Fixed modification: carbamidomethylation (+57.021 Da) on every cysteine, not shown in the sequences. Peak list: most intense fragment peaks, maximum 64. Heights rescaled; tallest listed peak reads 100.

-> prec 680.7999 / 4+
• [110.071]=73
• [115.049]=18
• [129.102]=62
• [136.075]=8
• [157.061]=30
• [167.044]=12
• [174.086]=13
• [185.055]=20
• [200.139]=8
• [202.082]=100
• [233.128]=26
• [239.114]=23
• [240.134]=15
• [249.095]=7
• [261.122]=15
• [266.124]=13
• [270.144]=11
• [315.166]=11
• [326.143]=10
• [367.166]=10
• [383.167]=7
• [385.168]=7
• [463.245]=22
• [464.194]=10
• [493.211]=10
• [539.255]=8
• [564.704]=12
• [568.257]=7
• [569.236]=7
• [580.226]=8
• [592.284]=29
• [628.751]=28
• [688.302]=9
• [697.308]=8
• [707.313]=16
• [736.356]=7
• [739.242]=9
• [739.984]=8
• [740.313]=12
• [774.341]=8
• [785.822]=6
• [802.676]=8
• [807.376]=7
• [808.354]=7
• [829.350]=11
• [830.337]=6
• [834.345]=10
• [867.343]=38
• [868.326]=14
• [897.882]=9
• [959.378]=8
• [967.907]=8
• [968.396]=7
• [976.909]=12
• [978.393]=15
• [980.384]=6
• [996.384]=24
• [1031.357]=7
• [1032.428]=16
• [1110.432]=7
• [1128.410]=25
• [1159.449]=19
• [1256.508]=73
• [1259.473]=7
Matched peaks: 110.071: immonium H; 129.102: y1-H2O; 136.075: immonium Y; 174.086: a2; 185.055: b2-NH3; 202.082: b2; 233.128: internal PY-CO; 239.114: internal TH; 261.122: internal PY; 266.124: internal HQ; 315.166: b3; 326.143: internal STH; 383.167: internal GTHS; 385.168: b4-NH3; 463.245: y3; 580.226: y8²⁺; 592.284: y4; 628.751: y9²⁺; 707.313: y5; 739.984: y18³⁺; 740.313: y18³⁺ isotope; 802.676: y20³⁺; 807.376: b8-H2O; 808.354: b8-NH3; 829.350: y13²⁺; 867.343: y6; 897.882: y14²⁺; 967.907: y16-H2O²⁺; 968.396: y16-NH3²⁺; 976.909: y16²⁺; 996.384: y7; 1032.428: y17-NH3²⁺; 1159.449: y8; 1256.508: y9
Interpretation: SNLSTHQGTHSGEKPYECDECRK
Confidence: 99%
PTMs: only the fixed ones | Intensity explained: 70%

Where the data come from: Pools of synthetic human tryptic peptides analysed by 1 h LC-MS/MS on an Orbitrap Fusion ETD with multiple fragmentation schemes (three HCD scans, or two ion trap plus two HCD scans). Recorded for this sample: run type: standard. Fragment ions were generated by HCD. No biological sample was used; the peptides were synthesised.